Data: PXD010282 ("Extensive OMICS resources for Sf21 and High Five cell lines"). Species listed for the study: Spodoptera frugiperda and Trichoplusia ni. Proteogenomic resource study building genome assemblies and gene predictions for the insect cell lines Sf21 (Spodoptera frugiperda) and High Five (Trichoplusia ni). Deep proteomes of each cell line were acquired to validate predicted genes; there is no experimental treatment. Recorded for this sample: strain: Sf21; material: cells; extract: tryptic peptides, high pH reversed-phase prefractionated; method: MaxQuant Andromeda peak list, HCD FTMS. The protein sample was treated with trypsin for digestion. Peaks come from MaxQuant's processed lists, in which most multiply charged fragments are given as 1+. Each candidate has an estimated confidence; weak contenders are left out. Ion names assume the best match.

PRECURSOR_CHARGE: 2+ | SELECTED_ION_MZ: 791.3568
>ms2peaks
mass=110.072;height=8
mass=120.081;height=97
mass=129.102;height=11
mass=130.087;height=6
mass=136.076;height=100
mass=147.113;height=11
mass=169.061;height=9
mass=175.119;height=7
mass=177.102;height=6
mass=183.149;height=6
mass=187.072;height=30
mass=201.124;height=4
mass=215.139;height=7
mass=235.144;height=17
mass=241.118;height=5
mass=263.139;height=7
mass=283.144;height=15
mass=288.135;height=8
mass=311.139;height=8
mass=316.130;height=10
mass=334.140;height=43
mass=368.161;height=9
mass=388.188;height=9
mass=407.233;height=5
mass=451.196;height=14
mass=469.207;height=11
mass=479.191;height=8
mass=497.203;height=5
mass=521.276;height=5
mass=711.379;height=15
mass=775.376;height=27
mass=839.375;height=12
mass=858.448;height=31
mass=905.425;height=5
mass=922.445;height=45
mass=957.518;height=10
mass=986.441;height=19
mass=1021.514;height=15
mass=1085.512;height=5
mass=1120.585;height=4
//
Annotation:
F immonium 120.081
y1-H2O+ 129.102
y1-NH3+ 130.087
Y immonium 136.076
y1+ 147.113
b2-H2O+ 169.061
b2+ 187.072
int. YV-CO 235.144
int. YV 263.139
int. FY-CO 283.144
int. FY 311.139
b3-H2O+ 316.130
b3+ 334.140
int. GFY 368.161
y3+ 407.233
a4+ 469.207
b4-H2O+ 479.191
b4+ 497.203
y4+ 521.276
y7-CH4SO+ 775.376
y7+ 839.375
y8-CH4SO+ 922.445
y8+ 986.441
y9-CH4SO+ 1021.514
y9+ 1085.512
Call: EGFYVFGNM[Oxidation]NM[Oxidation]LK [99%]
Mods: oxidation on M9 and oxidation on M11
Molecular formula: C71H104N16O21S2
Calculated mass: 1580.7003 Da
Error: -0.8 ppm
Order not fixed by the main ion series: E1-G2, G7-M9, M11-L12